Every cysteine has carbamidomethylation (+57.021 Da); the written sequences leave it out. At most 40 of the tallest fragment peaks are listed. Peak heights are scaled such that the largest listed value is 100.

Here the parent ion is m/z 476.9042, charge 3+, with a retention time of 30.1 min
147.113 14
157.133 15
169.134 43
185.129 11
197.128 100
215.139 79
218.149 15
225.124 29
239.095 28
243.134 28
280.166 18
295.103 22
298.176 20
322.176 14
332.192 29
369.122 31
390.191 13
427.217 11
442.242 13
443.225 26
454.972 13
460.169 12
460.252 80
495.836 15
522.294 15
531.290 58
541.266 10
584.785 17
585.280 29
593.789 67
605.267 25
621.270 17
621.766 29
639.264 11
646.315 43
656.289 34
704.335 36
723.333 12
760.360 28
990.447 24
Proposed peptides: {"ELPVTENN[Deamidated]AQNAK": "confident"}
PTMs: deamidation on N8
Calculated monoisotopic mass: 1427.6892 Da
Share of listed intensity explained: 75%
Bonds covered: 9 of 12
Protein match: Uncharacterized protein C19orf44 (C19orf44, Q9H6X5)
Species: Homo sapiens
Observed mass: 1427.691 Da
Stretches of unproven order: E1-L2, P3-V4, T5-E6
Interpreted peaks: 147.113 y1, 218.149 y2, 332.192 y3, 460.252 y4, 531.290 y5, 646.315 y6, 760.360 y7, 990.447 y9, 593.789 y11++, 243.134 b2, 442.242 y4-H2O, 443.225 y4-NH3, 584.785 y11-H2O++, 585.280 y11-NH3++, 225.124 b2-H2O, 322.176 b3-H2O, 522.294 b5-H2O, 215.139 a2, 169.134 internal PV-CO, 197.128 internal PV, 280.166 internal PVT-H2O, 298.176 internal PVT, 427.217 internal PVTE, 460.169 internal TENN[Deamidated], 656.289 internal PVTENN[Deamidated]

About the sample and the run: Species sampled: Homo sapiens. Digestion of the proteins employed trypsin. Fragmentation: HCD.